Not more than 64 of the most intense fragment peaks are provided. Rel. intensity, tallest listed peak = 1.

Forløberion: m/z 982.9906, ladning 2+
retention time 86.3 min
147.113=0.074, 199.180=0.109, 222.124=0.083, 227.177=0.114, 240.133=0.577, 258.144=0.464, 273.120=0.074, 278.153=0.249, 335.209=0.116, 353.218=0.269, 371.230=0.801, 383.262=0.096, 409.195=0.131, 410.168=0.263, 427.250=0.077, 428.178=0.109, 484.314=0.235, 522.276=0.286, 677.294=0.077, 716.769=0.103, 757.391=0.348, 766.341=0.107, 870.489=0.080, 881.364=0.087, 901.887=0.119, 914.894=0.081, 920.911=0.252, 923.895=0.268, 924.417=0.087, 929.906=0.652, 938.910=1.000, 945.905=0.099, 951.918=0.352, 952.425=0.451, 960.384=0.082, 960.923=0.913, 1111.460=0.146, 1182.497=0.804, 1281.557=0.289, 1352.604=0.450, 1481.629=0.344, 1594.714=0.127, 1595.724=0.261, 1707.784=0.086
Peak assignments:
y1 +K	147.113
y2 +M	278.153
y3 +M	409.195
y4 +L	522.276
y6 +ED	766.341
y7 +D	881.364
y9 +ET	1111.460
y10 +A	1182.497
y11 +V	1281.557
y12 +A	1352.604
y13 +E	1481.629
y14 +I	1594.714
b2 +EK	258.144
b3 +L	371.230
b4 +I	484.314
b2-H2O	240.133
b3-H2O	353.218
internal LIEA	427.250
Match: EKLIEAVAETDEDLMMK, highly likely
Monoisotopic mass: 1963.9482 Da; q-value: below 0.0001; From protein: Elongation factor G (fusA, Q8DVV4); Position in protein: 212-228; Species: Streptococcus mutans; Measured neutral mass: 1963.967 Da; Stretches of unproven order: E1-K2, E9-T10, E12-D13

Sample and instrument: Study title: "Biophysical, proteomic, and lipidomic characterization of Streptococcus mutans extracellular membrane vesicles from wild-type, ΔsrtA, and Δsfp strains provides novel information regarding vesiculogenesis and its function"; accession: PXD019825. Taxon: Streptococcus mutans serotype C. Recorded for this sample: material: cytoplasmic membrane; medium: Terleckyj defined medium; genotype: srtA deletion. Proteins were cut into peptides with trypsin. Mass spectrometer used: Q Exactive HF.